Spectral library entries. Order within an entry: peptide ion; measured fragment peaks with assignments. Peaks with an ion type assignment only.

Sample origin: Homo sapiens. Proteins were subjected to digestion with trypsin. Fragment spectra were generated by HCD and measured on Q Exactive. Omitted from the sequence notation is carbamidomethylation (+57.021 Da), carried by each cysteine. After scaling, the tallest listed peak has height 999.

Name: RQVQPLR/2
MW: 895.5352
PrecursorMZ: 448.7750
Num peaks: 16
112.087 183 imm. R-NH3
157.108 175 y1-H2O
158.092 142 y1-NH3
175.119 823 y1
256.650 163 b4^2
368.228 185 y3-NH3
384.234 82 b3
385.256 93 y3
440.261 999 p-NH3^2
495.267 151 b4-NH3
512.293 514 b4
612.381 210 y5
694.435 369 a6
705.403 89 b6-NH3
722.428 387 b6
740.439 385 y6
Assignment confidence: very high, 99%

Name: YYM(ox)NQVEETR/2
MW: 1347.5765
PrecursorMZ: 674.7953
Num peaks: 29
136.075 999 imm. Y
175.119 169 y1
262.085 88 internal M(ox)N
276.166 265 y2
299.138 602 a2
311.105 67 internal YM(ox)
327.133 143 b2
390.142 55 internal M(ox)NQ
405.208 176 y3
410.169 87 b3-CH4SO
474.169 115 b3
503.218 56 y8-NH3^2
511.731 75 y8^2
516.238 59 y4-H2O
534.251 380 y4
561.263 85 y9-CH4SO^2
593.260 51 y9^2
633.319 444 y5
642.796 67 p-CH4SO^2
652.274 45 b5-CH4SO
699.239 56 b5-NH3
744.351 61 y6-NH3
761.377 239 y6
858.394 146 y7-NH3
875.419 809 y7
958.456 502 y8-CH4SO
1005.428 58 y8-NH3
1022.454 436 y8
1121.518 90 y9-CH4SO
Assignment confidence: very high, 99%

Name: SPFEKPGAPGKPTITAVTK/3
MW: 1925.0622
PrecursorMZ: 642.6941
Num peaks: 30
120.081 240 imm. F
129.102 923 y1-H2O
130.086 180 y1-NH3
147.112 365 y1
157.097 334 a2
185.092 270 b2
186.123 121 internal GK
226.118 90 internal PGA
248.160 204 y2
283.176 405 internal KPG
314.149 101 b3-H2O
332.160 147 b3
354.213 88 internal KPGA
415.752 369 y8^2
461.202 214 b4
508.287 217 internal PGAPGK
519.312 137 y5
548.792 87 b11^2
556.836 137 y11^2
589.297 102 b5
613.683 126 y18^3
632.396 116 y6
669.391 356 y14^2
733.441 273 y7
814.407 322 b8
830.495 999 y8
871.495 161 y17^2
968.481 96 b10
1096.576 112 b11
1112.667 113 y11
Assignment confidence: very high, 99%

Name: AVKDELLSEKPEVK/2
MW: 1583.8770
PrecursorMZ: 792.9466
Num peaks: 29
101.108 66 imm. K
129.102 999 y1-H2O
143.118 148 a2
147.113 125 y1
171.112 77 b2
244.129 79 internal KD
246.181 153 y2
414.234 132 b4
454.264 66 y4-H2O
472.276 420 y4
486.255 87 internal KDEL
543.275 113 b5
600.371 135 y5
656.358 119 b6
698.886 78 y12-H2O^2
707.893 441 y12^2
757.423 63 y13^2
769.441 129 b7
783.938 96 p-H2O^2
816.445 391 y7
929.529 353 y8
985.520 74 b9
1042.610 191 y9
1113.607 80 b10
1171.648 146 y10
1268.665 83 y11-H2O
1286.684 364 y11
1339.707 72 b12
1414.772 94 y12
Assignment confidence: very high, 99%